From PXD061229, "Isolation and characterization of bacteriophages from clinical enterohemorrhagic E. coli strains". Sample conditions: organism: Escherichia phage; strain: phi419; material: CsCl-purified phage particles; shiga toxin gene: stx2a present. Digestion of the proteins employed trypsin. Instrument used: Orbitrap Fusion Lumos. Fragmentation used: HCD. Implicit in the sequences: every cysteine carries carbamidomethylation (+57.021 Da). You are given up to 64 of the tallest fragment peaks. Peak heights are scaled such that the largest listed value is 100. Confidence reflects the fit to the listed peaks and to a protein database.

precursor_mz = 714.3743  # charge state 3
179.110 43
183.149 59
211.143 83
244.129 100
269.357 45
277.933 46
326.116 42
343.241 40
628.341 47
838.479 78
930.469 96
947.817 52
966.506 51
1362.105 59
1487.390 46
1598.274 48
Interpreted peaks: 183.149 -> a2, 211.143 -> b2, 628.341 -> y6, 838.479 -> y8, 930.469 -> y18++
Proposed sequence: LPAPGDIHPGQGYPLPGEVAR
How sure: possible